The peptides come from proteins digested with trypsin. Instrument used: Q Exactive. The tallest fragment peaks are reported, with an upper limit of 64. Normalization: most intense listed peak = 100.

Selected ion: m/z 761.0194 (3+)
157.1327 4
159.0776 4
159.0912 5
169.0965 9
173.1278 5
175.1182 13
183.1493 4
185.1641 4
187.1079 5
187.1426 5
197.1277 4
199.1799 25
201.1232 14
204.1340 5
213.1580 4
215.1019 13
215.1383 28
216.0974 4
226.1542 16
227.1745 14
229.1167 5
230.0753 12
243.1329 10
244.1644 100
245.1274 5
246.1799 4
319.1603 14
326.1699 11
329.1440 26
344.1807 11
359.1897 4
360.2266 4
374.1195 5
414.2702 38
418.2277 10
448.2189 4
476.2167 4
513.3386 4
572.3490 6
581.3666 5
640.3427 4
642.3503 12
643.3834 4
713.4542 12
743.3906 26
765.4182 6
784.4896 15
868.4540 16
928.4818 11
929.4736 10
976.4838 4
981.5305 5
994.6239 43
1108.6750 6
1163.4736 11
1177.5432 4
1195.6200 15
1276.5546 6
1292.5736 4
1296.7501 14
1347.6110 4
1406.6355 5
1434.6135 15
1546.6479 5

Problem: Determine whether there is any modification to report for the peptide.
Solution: Yes, the following: methylthio (MMTS) blocking on C11.

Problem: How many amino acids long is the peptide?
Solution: Its length is 20 residues.

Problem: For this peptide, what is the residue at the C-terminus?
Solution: Lysine (K).

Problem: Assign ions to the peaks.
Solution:
244.1644 → y2 +PK
359.1897 → y3 +D
713.4542 → y6 +IKL
784.4896 → y7 +A
1177.5432 → y10 +C[+45.9877]DE
1292.5736 → y11 +D
1406.6355 → y12 +N
215.1019 → b2 +VD
329.1440 → b3 +N
476.2167 → b4 +F
226.1542 → y2-H2O
187.1079 → a2
448.2189 → a4
326.1699 → internal-LDP

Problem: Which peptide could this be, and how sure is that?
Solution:
1. VDNFQSALNDC[+45.9877]DEAIKLDPK, 0.99
Probably mixed in: LISTNPLASLVPAVK/2 at m/z 761.96, with b2 227.1745, y2 246.1799, y4 414.2702, y5 513.3386, y10 994.6239, y11 1108.6750, y13 1296.7501